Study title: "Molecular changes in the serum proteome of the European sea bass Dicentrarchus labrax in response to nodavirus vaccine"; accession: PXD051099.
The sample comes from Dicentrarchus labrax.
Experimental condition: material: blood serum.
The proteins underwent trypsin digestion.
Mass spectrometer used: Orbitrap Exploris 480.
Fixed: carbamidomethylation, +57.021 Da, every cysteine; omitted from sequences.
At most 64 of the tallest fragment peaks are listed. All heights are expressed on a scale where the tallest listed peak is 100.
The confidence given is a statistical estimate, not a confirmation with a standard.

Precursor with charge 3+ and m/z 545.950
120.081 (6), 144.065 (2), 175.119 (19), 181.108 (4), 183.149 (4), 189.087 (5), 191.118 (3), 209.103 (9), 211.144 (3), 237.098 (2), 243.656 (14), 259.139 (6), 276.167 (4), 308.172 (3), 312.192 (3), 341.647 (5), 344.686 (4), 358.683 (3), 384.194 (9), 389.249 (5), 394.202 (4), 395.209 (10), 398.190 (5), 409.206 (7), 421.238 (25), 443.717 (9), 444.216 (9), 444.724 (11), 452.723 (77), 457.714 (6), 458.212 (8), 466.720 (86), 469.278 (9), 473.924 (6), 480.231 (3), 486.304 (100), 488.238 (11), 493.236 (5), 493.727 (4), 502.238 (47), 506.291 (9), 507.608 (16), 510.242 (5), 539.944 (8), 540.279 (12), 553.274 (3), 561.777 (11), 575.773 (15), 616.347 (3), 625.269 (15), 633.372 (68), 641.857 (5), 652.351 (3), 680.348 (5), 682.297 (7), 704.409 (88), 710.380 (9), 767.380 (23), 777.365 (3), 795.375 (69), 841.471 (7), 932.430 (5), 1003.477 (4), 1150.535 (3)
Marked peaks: 175.12 y1 | 276.17 y2 | 389.25 y3 | 486.30 y4 | 243.66 y4++ | 633.37 y5 | 704.41 y6 | 841.47 y7 | 421.24 y7++ | 506.29 y9++ | 641.86 y11++ | 710.38 y12++ | 473.92 y12+++ | 507.61 y13+++ | 510.24 b4 | 625.27 b5 | 682.30 b6 | 341.65 b6++ | 795.38 b7 | 398.19 b7++ | 932.43 b8 | 466.72 b8++ | 1003.48 b9 | 502.24 b9++ | 1150.54 b10 | 575.77 b10++ | 259.14 y2-NH3 | 469.28 y4-NH3 | 616.35 y5-NH3 | 777.37 b7-H2O | 457.71 b8-H2O++ | 458.21 b8-NH3++ | 493.24 b9-H2O++ | 493.73 b9-NH3++ | 189.09 a2 | 767.38 a7 | 539.94 p-H2O+++ | 540.28 p-NH3+++ | 181.11 int. HA-CO | 183.15 int. PI-CO | 209.10 int. HA | 211.14 int. PI | 308.17 int. GLH | 312.19 int. PIT | 120.08 F immonium
Top hit: DTHRDGLHAFPITR, very high, 99%
Explained intensity: 80%
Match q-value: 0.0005
Residues whose order the peaks leave open: none